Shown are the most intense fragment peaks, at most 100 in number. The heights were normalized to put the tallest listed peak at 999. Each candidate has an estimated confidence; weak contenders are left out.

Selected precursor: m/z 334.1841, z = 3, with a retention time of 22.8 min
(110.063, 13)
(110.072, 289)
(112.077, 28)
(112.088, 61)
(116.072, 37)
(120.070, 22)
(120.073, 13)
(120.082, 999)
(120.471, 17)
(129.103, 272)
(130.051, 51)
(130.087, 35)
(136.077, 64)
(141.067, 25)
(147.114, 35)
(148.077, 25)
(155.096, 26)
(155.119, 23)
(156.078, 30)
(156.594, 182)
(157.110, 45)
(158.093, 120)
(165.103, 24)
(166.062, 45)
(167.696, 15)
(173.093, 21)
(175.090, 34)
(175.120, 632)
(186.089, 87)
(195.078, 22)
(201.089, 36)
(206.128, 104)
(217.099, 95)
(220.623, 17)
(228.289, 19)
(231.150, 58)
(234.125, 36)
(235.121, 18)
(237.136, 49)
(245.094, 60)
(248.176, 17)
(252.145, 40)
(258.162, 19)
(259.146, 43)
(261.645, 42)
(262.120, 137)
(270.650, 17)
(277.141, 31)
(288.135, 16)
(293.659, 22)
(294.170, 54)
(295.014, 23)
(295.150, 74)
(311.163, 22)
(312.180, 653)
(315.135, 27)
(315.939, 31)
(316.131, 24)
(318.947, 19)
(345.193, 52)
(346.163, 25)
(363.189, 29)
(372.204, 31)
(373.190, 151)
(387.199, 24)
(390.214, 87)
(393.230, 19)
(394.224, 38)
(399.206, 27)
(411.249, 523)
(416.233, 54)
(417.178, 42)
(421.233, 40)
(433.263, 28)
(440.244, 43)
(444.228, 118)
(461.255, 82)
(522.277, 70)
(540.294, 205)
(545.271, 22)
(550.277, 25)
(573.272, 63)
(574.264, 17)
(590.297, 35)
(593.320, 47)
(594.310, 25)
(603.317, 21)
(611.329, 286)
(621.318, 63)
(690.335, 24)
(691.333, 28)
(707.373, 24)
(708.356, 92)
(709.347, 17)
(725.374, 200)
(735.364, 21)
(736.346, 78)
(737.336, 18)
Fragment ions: 175.120 = y(1)+ +R, 312.180 = y(2)+ +H, 156.594 = y(2)++, 411.249 = y(3)+ +V, 206.128 = y(3)++, 540.294 = y(4)+ +E, 270.650 = y(4)++, 611.329 = y(5)+ +A, 725.374 = y(6)+ +N, 363.189 = y(6)++, 390.214 = b(3)+ +KFN, 461.255 = b(4)+ +A, 590.297 = b(5)+ +E, 157.110 = y(1)-H2O+, 158.093 = y(1)-NH3+, 294.170 = y(2)-H2O+, 295.150 = y(2)-NH3+, 394.224 = y(3)-NH3+, 522.277 = y(4)-H2O+, 261.645 = y(4)-H2O++, 593.320 = y(5)-H2O+, 258.162 = b(2)-H2O+, 259.146 = b(2)-NH3+, 372.204 = b(3)-H2O+, 373.190 = b(3)-NH3+, 444.228 = b(4)-NH3+, 573.272 = b(5)-NH3+, 248.176 = a(2)+, 173.093 = int. AE-CO, 186.089 = int. NA, 201.089 = int. AE, 234.125 = int. FN-CO, 237.136 = int. VH, 262.120 = int. FN, 315.135 = int. NAE, 110.072 = imm(H), 112.088 = imm(R-NH3), 120.082 = imm(F)
Possible identities: {"KFNAEVHR": "very strong"}
PTMs: none
Elemental formula: C44H69N15O12
Calculated monoisotopic mass: 999.5250 Da
Share of listed intensity explained: 72%
Protein's organism: Bombyx mori
Stretches of unproven order: K1-F2

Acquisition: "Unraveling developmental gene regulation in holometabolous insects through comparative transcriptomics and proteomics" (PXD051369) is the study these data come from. Organism of origin: Bombyx mori. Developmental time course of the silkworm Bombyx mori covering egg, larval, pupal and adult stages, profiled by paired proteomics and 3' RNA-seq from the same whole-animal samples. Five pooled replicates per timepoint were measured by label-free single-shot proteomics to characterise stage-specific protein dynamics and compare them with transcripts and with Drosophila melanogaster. Sample conditions: material: whole animal; time: egg, freshly laid (white); stage: egg. The enzyme used for digestion was trypsin. Data were collected with HCD fragmentation on Orbitrap Exploris 480.